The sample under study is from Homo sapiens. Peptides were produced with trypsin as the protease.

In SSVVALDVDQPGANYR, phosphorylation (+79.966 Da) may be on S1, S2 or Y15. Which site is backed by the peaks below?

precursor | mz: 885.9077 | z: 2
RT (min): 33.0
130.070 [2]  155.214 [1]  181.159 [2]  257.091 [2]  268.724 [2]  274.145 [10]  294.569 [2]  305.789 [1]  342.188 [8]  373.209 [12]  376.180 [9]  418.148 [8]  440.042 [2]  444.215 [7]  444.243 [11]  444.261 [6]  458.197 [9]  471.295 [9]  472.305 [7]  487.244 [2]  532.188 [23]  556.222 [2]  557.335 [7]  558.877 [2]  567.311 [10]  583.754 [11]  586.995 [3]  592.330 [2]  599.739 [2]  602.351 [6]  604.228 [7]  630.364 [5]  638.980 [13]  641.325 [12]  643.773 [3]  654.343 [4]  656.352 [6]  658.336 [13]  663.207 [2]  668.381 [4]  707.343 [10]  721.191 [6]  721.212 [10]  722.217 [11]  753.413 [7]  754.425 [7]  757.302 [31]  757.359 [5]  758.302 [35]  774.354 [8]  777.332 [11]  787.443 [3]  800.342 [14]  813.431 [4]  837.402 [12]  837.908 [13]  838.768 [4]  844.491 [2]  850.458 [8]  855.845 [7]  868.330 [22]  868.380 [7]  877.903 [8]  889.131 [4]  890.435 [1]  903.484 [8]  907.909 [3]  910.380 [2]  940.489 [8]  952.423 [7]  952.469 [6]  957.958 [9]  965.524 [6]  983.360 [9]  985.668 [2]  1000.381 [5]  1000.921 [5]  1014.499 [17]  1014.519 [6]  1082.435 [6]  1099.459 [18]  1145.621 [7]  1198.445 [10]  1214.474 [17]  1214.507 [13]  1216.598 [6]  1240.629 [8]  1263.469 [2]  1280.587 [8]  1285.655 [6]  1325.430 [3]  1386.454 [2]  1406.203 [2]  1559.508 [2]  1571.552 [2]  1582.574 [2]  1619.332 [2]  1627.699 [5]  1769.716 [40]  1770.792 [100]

A fit to y3 at 532.188, y6 at 757.302 and y9 at 1099.459 is obtained with Y15 and not with S2. The evidence from y3 at 532.188, y6 at 757.302 and y9 at 1099.459 fits Y15 and not S1. The modification is located at Y15, i.e. SSVVALDVDQPGANY(+79.97)R.

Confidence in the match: very high, 99%
Fragment assignments: 373.209 -> b4; 418.148 -> y2; 444.243 -> b5; 532.188 -> y3; 557.335 -> b6; 654.343 -> b7-H2O; 753.413 -> b8-H2O; 757.302 -> y6; 868.330 -> y7-NH3; 983.360 -> y8-NH3; 1000.381 -> y8; 1014.519 -> b10; 1082.435 -> y9-NH3; 1099.459 -> y9; 1214.474 -> y10